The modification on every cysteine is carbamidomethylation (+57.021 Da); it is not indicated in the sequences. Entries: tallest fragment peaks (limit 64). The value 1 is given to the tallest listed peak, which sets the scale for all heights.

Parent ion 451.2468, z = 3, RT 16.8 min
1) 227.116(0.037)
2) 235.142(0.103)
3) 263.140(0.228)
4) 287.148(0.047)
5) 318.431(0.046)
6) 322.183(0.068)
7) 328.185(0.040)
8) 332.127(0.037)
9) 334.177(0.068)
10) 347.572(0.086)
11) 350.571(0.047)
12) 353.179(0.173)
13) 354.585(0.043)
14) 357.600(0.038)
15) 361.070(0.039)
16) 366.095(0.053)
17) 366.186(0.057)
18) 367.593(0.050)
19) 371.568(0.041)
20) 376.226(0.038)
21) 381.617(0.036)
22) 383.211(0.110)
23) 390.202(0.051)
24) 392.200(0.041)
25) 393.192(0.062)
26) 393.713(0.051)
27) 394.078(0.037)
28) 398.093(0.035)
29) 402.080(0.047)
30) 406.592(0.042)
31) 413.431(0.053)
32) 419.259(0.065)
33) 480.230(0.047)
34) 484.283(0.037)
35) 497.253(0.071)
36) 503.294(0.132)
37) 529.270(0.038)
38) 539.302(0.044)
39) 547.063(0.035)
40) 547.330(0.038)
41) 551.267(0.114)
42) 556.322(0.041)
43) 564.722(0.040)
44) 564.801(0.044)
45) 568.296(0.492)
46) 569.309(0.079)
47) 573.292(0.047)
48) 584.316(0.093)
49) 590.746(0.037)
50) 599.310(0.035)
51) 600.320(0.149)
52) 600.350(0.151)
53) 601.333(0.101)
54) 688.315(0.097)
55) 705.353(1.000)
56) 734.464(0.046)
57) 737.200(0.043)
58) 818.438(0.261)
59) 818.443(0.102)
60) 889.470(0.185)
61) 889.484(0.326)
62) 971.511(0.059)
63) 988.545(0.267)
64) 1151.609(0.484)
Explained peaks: VY-CO internal 235.142, VY internal 263.140, YVA internal 334.177, y6++ 353.179, y3-NH3 366.186, y3 383.211, y4-NH3 480.230, y4 497.253, y5-NH3 551.267, y5 568.296, y6-NH3 688.315, y6 705.353, y7 818.438, y8 889.470, y9-NH3 971.511, y9 988.545, y10 1151.609
Leading candidate: TVYVALHANHAR - near certain
Mods: none
Error: +2.1 ppm
Intensity explained: 57%
Protein: Lysine 2,3-aminomutase (CCNA_00753, A0A0H3C4I7)
Protein positions: 205-216
Neutral mass: 1350.719 Da
Residues the ladder does not order: T1-V2, H10-R12

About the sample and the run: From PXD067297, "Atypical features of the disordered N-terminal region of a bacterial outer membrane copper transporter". Sample organism: Caulobacter vibrioides NA1000. Digested with trypsin. Mass spectrometer: timsTOF Pro.